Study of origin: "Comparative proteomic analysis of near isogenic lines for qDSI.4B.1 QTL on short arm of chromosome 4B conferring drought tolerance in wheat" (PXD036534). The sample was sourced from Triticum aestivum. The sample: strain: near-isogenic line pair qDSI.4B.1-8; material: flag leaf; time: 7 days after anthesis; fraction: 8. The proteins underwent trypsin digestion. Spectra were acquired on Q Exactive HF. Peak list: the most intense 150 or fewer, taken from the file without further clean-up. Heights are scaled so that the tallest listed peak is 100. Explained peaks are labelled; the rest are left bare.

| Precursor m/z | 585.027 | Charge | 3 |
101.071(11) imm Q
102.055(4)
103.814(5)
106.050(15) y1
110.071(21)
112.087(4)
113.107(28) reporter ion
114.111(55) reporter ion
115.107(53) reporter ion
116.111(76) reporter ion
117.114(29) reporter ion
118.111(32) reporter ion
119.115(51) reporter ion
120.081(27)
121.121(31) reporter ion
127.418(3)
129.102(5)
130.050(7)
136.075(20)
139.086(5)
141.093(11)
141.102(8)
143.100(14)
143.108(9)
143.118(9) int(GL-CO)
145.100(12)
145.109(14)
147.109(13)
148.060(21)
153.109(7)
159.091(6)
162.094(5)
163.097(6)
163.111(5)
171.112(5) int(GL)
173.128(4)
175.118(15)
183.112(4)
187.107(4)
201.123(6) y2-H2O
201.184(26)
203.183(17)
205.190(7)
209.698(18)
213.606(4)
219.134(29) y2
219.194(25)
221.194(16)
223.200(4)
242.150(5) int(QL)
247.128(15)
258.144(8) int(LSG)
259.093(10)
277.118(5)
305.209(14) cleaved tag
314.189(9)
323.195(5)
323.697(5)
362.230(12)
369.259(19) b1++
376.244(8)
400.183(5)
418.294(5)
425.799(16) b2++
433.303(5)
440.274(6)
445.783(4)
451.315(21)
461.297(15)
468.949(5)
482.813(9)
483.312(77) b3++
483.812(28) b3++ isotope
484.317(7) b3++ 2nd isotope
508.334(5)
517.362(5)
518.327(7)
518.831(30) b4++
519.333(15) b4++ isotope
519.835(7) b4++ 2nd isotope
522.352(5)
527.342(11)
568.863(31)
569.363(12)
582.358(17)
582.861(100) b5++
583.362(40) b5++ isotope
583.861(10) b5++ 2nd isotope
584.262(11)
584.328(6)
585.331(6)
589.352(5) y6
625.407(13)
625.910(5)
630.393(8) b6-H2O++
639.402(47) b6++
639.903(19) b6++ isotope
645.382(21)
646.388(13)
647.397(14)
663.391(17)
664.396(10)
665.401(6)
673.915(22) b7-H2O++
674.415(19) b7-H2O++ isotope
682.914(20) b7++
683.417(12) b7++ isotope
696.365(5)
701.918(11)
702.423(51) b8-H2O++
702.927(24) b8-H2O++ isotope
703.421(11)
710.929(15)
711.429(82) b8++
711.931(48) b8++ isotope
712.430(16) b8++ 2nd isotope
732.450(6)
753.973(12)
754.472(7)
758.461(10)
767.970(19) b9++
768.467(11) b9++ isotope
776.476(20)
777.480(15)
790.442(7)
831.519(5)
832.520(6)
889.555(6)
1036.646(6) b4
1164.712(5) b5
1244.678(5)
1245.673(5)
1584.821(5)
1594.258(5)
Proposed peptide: [+304.2054]-K[+304.2054]LDAQLSGLLS
Estimated probability: 99%
Chemical formula: C64[13C]14H137N19[15N]2O23; Calculated mass: 1752.0607 Da; Share of listed intensity explained: 58%; Backbone bonds with an ion: 10 of 10; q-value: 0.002; Measured neutral mass: 1752.059 Da